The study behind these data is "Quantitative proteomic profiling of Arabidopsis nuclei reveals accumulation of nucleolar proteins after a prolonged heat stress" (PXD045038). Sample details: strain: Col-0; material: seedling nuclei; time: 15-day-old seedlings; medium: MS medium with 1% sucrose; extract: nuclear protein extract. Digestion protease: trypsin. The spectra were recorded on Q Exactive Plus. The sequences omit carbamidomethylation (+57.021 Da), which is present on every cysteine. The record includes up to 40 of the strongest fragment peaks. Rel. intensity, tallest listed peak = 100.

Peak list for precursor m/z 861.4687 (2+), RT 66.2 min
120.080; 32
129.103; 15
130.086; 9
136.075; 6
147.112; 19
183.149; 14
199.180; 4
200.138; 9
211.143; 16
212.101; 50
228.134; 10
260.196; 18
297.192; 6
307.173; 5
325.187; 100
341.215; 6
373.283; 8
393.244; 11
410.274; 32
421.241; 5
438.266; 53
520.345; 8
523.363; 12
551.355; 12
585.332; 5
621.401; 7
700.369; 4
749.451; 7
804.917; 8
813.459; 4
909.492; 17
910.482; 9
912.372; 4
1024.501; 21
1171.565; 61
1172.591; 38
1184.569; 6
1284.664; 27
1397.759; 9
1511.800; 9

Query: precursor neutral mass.
1720.923 Da, from (m/z − 1.00728) × 2.

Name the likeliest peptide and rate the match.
{"IPNLIFDCGATFLLK": "high"}

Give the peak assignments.
m/z 120.08: imm(F)
m/z 129.10: y1-H2O
m/z 130.09: y1-NH3
m/z 147.11: y1
m/z 183.15: a2
m/z 200.14: int. NL-CO
m/z 211.14: b2
m/z 212.10: int. PN
m/z 228.13: int. NL
m/z 260.20: y2
m/z 297.19: a3
m/z 307.17: b3-H2O
m/z 325.19: b3
m/z 341.22: int. NLI
m/z 373.28: y3
m/z 410.27: a4
m/z 421.24: b4-NH3
m/z 438.27: b4
m/z 520.35: y4
m/z 551.36: b5
m/z 621.40: y5
m/z 700.37: int. PNLIFD
m/z 749.45: y7
m/z 804.92: y14++
m/z 813.46: b7
m/z 909.49: y8
m/z 1024.50: y9
m/z 1171.57: y10
m/z 1184.57: b11-H2O
m/z 1284.66: y11
m/z 1397.76: y12
m/z 1511.80: y13

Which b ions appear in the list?
b2, b3, b4, b5 and b7.

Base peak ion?
m/z 325.187 is b3: the first 3 residues (IPN), charge 1+.

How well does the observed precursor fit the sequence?
Since the calculated m/z is 861.4684, the error works out to +0.4 ppm.